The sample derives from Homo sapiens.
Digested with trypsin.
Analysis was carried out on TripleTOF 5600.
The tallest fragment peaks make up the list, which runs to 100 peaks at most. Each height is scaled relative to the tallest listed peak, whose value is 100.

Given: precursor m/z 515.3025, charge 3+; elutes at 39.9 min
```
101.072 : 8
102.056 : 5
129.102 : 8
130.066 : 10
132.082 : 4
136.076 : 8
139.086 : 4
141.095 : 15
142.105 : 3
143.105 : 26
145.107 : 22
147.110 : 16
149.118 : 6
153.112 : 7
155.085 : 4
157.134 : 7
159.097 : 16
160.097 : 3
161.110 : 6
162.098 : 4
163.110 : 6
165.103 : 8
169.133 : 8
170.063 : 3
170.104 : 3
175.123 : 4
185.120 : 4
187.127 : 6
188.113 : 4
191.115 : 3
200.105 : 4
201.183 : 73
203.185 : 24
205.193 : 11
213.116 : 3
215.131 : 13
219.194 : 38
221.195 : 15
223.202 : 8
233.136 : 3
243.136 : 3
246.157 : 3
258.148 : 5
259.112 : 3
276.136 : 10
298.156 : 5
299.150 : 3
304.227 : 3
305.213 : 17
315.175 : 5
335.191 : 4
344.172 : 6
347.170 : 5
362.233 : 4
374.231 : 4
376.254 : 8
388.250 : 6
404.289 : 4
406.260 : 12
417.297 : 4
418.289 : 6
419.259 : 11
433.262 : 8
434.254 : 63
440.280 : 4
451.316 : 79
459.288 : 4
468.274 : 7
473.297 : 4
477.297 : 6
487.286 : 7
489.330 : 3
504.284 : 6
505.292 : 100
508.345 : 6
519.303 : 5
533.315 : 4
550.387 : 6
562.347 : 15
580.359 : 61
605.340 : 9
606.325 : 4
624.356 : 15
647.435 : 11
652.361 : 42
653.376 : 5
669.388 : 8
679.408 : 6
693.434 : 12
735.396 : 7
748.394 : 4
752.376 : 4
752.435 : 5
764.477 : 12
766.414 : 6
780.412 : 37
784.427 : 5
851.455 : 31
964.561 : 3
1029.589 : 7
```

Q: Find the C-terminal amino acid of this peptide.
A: Lysine, symbol K.

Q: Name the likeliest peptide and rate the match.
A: (+304.21)-EAFQALEK(+304.21) (confidence 0.99)

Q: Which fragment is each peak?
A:
b2	505.292
y1	451.316
b1	434.254
y2	580.359
b3	652.361
b4	780.412
b5	851.455
whole tag	305.213
y2-H2O	562.347
a3	624.356
y4	764.477
y3	693.434
a1	406.260
FQ internal	276.136
imm. Q	101.072
b2-H2O	487.286
a2	477.297
imm. E	102.056
AFQ internal	347.170
y4-NH3(2+)	374.231
LE internal	243.136